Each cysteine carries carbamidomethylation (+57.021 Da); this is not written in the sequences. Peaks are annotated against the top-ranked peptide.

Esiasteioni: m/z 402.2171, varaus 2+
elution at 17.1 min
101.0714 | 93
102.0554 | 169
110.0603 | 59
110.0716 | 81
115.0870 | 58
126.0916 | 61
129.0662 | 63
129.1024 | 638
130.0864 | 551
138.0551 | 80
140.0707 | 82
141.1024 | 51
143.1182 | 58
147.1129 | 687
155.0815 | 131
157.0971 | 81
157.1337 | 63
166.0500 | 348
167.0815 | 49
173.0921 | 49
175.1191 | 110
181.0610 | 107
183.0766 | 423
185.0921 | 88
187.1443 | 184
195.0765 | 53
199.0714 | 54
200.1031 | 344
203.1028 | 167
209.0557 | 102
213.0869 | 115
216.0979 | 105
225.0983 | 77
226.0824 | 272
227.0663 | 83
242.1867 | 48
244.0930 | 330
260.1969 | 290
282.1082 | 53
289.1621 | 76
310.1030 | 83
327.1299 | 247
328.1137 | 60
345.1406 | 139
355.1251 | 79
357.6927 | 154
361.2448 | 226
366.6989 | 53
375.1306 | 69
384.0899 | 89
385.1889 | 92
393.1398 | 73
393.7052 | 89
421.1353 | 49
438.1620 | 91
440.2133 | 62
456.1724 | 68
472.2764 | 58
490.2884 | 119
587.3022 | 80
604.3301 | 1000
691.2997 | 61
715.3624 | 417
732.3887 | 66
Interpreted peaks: [(147.1129, "y1"), (260.1969, "y2"), (361.2448, "y3"), (490.2884, "y4"), (604.3301, "y5"), (732.3887, "y6"), (366.6989, "y6^2"), (200.1031, "b2"), (129.1024, "y1-18"), (130.0864, "y1-17"), (242.1867, "y2-18"), (472.2764, "y4-18"), (587.3022, "y5-17"), (715.3624, "y6-17"), (357.6927, "y6-18^2"), (183.0766, "b2-17"), (393.7052, "precursor-17^2"), (216.0979, "int(NE-28)"), (226.0824, "int(NE-18)"), (244.0930, "int(NE)"), (327.1299, "int(NET-18)"), (345.1406, "int(NET)"), (101.0714, "immonium Q"), (102.0554, "immonium E")]
Interpretation: AQNETLK (confidence 99%)
Mods: none
Explained intensity: 66%
Cleavages seen: 6 of 6
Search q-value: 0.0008
Protein match: Bm8921 (Bm8921, A0A0J9XNK3)
Protein positions: 158-164
Precursor neutral mass: 802.420 Da
Residues the ladder does not order: none

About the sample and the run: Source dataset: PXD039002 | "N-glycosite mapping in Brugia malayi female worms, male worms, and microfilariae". Sample organism: Brugia malayi. Sample details: material: microfilariae; time: microfilariae; treatment: PNGase F deglycosylation in 18O water; extract: total tryptic peptides (no enrichment). Digestion protease: trypsin. Instrument used: Q Exactive. Fragmentation used: HCD.